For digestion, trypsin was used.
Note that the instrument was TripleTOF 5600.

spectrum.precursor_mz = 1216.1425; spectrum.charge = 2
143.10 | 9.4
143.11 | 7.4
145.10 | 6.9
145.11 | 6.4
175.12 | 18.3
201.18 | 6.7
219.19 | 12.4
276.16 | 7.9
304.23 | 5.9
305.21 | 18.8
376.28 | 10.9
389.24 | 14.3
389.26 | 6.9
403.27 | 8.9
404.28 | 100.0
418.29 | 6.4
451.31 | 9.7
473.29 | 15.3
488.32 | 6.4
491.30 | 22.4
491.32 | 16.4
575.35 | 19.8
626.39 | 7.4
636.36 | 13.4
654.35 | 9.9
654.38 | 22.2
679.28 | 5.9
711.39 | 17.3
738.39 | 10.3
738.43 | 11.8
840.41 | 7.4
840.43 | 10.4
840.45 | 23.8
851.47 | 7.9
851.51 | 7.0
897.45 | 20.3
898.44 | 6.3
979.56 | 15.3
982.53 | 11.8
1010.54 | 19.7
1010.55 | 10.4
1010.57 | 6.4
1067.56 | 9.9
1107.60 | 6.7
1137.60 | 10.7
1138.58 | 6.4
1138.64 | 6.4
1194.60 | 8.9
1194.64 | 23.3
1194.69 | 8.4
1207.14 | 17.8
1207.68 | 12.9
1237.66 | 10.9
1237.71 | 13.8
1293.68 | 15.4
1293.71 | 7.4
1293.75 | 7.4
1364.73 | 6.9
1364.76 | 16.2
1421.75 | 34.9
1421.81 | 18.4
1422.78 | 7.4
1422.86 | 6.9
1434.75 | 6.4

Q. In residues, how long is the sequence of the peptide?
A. Residue count: 20.

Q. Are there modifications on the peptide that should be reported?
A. Yes: an iTRAQ 8-plex tag on the N-terminus.

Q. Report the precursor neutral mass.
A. 2430.270 Da, obtained as 2 × (m/z − 1.00728).

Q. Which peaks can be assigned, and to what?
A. y1 +R = 175.12, y2 +T = 276.16, y3 +L = 389.24, y4 +V = 488.32, y5 +S = 575.35, y7 +LY = 851.51, y8 +Q = 979.56, y9 +Q = 1107.60, y10 +S = 1194.64, y11 +V = 1293.71, y12 +A = 1364.76, y13 +G = 1421.75, b1 +(+304.21)-V = 404.28, b2 +S = 491.32, b3 +Y = 654.38, b4 +G = 711.39, b5 +E = 840.45, b6 +G = 897.45, b7 +I = 1010.55, b8 +G = 1067.56, b9 +A = 1138.58, b10 +V = 1237.66, b2-H2O = 473.29, b3-H2O = 636.36, b12-H2O = 1434.75, a1 = 376.28, a3 = 626.39, p-H2O(2+) = 1207.14, tag ion = 305.21

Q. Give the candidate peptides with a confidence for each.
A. (+304.21)-VSYGEGIGAVSQQLYSVLTR
How sure: 0.99